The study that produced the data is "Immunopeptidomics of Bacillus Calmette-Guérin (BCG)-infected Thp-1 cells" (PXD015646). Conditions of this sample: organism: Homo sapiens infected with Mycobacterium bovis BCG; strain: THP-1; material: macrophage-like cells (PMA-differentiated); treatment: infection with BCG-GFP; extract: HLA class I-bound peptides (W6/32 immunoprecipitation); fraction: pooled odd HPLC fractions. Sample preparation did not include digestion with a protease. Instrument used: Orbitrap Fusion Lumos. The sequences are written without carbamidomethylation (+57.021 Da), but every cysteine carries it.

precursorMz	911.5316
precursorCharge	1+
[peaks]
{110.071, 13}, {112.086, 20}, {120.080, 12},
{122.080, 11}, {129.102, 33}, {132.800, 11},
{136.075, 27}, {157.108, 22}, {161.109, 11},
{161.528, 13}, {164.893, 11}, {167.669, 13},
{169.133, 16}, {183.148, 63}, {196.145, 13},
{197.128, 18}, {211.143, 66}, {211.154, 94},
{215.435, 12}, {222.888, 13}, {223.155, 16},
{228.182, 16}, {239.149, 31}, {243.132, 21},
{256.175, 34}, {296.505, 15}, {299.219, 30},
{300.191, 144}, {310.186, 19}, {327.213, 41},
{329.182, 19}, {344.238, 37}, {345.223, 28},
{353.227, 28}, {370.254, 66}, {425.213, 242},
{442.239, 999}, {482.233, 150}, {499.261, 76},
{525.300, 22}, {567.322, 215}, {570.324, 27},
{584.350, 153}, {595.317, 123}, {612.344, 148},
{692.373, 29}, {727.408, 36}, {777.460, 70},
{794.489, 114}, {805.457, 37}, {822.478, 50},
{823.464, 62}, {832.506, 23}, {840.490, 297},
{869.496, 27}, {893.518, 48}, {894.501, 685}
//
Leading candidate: RVADGLPLA 0.99
Modifications: none | Formula: C40H70N12O12 | Calculated mass: 910.5236 Da | Error: +0.8 ppm | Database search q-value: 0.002 | Protein match: Vesicle-trafficking protein SEC22b (SEC22B, O75396) | Protein positions: 9-17 | Neutral mass: 910.524 Da | Residues whose order the peaks leave open: R1-V2, P7-L8
Explained peaks: 112.086 R-NH3 immonium, 183.148 internal LP-CO, 211.143 internal LP, 228.182 a2, 256.175 b2, 299.219 a3, 300.191 y3, 327.213 b3, 425.213 b4-NH3, 442.239 b4, 482.233 b5-NH3, 499.261 b5, 584.350 a6, 595.317 b6-NH3, 612.344 b6, 692.373 b7-NH3, 794.489 a8, 805.457 b8-NH3, 822.478 b8, 893.518 parent-H2O, 894.501 parent-NH3